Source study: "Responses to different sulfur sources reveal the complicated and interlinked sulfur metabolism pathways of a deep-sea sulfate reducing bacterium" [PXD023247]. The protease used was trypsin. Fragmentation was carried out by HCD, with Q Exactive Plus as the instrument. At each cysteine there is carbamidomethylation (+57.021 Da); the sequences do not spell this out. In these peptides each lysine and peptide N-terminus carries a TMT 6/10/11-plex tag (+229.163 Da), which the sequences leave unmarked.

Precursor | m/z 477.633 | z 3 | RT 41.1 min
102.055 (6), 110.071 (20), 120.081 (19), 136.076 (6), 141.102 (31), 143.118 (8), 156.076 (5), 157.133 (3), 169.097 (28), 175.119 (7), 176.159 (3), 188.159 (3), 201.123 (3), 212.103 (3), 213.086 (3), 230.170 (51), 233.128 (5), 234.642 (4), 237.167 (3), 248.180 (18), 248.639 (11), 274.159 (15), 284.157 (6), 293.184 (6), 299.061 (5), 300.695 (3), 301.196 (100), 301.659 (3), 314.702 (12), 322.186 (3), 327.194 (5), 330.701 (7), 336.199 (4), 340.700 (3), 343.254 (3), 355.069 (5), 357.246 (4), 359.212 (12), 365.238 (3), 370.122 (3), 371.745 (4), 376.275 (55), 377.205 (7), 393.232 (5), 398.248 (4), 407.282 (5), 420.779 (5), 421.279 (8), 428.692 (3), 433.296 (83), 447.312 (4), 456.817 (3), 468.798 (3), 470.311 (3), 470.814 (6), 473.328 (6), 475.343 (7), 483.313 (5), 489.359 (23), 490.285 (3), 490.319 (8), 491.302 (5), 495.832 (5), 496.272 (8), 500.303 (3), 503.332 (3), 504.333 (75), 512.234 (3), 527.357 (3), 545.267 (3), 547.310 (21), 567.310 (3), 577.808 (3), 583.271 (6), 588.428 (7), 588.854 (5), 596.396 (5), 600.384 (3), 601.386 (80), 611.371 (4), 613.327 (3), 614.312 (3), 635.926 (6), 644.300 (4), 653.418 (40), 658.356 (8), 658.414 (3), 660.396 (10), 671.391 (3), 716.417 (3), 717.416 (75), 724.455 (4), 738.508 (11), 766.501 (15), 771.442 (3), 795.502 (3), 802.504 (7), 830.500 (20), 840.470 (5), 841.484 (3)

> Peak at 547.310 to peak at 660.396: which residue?
Subtraction gives 113.086, which matches the residue mass of leucine or isoleucine (L/I) (113.084).

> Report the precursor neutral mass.
1429.877 Da, from (m/z − 1.00728) × 3.

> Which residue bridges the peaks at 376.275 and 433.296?
The gap amounts to 57.021; the matching residue is glycine (G) at residue mass 57.021.

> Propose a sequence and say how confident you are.
  M[Oxidation]LGLGLPAGK - 99%

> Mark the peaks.
141.102 = int. PA-CO, 169.097 = int. PA, 230.170 = cleaved tag, 301.196 = y(4)²⁺, 376.275 = y(1), 377.205 = b(1), 433.296 = y(2), 483.313 = b(3)-CH4SO, 490.285 = b(2), 504.333 = y(3), 547.310 = b(3), 596.396 = b(4)-CH4SO, 601.386 = y(4), 653.418 = b(5)-CH4SO, 660.396 = b(4), 717.416 = b(5), 766.501 = b(6)-CH4SO, 802.504 = a(6), 830.500 = b(6)